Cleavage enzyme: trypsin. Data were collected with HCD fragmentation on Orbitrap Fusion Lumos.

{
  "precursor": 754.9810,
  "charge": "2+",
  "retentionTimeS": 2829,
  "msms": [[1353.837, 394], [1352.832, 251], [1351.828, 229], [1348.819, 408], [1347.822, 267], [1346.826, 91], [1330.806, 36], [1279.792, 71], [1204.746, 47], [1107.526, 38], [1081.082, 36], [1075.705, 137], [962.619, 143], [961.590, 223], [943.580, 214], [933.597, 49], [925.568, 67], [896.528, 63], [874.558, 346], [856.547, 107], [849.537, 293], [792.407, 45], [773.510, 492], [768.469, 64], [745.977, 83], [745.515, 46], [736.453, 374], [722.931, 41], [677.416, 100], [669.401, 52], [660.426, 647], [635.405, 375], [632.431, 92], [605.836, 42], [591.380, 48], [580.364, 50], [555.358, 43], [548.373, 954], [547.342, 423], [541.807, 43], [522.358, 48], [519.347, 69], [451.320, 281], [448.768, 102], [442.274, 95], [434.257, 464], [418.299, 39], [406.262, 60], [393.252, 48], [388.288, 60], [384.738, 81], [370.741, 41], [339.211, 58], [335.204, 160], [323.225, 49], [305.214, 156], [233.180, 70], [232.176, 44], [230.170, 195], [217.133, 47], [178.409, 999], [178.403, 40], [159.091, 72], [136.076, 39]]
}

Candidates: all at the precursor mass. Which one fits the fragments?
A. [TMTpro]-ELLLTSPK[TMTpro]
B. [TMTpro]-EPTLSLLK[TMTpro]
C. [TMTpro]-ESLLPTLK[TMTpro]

The answer is A.

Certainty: 99%
What each peak is:
m/z 548.373: y2
m/z 660.426: b3
m/z 773.510: b4
m/z 434.257: b1
m/z 547.342: b2
m/z 635.405: y3
m/z 736.453: y4
m/z 874.558: b5
m/z 849.537: y5
m/z 451.320: y1
m/z 961.590: b6
m/z 943.580: b6-H2O
m/z 305.214: cleaved tag
m/z 962.619: y6
m/z 1075.705: y7
m/z 856.547: b5-H2O
m/z 632.431: a3
m/z 745.977: p-H2O 2+
m/z 519.347: a2
m/z 406.262: a1
m/z 933.597: a6
m/z 745.515: a4